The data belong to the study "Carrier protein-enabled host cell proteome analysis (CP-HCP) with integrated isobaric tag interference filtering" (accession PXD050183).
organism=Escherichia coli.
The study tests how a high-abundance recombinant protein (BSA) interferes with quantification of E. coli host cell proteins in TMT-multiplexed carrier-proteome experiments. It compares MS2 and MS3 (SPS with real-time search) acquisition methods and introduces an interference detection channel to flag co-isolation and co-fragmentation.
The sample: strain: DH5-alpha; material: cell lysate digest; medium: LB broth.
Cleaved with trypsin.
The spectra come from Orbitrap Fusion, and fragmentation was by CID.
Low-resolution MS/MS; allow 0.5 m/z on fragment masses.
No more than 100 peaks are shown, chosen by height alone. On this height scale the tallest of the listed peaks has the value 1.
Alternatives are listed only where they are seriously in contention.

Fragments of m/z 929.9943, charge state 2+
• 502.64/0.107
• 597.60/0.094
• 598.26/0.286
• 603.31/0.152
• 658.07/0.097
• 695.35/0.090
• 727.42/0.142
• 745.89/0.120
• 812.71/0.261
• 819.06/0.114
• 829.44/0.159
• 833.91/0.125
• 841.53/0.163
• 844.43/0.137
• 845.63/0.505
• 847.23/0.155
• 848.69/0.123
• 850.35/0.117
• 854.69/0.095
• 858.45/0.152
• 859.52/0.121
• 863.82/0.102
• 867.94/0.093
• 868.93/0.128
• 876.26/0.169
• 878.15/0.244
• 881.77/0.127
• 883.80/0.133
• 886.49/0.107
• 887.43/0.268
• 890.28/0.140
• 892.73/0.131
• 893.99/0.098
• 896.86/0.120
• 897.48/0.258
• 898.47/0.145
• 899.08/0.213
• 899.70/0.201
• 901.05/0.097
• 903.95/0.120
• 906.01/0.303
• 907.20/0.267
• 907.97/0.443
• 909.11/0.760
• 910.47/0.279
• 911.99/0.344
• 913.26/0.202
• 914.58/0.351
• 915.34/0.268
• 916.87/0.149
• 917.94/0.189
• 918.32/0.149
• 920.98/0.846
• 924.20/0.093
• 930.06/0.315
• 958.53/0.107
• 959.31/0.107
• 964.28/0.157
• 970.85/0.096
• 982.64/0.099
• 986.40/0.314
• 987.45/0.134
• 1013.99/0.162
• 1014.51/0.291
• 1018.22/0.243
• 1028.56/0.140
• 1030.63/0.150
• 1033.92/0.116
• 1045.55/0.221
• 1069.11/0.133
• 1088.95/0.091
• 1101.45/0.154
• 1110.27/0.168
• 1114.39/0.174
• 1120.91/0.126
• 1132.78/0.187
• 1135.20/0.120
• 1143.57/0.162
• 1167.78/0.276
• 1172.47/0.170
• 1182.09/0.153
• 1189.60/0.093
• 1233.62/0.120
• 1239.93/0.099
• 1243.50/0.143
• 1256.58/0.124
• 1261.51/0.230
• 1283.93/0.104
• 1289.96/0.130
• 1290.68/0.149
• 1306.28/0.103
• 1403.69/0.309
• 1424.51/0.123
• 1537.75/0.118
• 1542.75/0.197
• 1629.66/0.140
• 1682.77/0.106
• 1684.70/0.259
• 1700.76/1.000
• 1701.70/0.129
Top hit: (+229.16)-SGQTIEVTSEYLFR (firm, 99%)
Elemental formula: C80[13C]4H132N19[15N]O27 | Precursor mass error: +3.5 ppm | Share of listed intensity explained: 21% | Backbone bonds with an ion: 10 of 13 | Source protein: Beta-galactosidase (lacZ, P00722) | Position in protein: 633-646 | Protein's organism: Escherichia coli | Specificity: one end was not made by the enzyme
Annotated peaks:
  598.26 y4
  727.42 y5
  1014.51 y8
  1143.57 y9
  1256.58 y10
  1542.75 y13
  603.31 b4
  845.63 b6
  1045.55 b8
  1261.51 b10
  1424.51 b11
  1537.75 b12
  1684.70 b13
  1028.56 b8-NH3
  1243.50 b10-H2O
  920.98 prec-H2O(2+)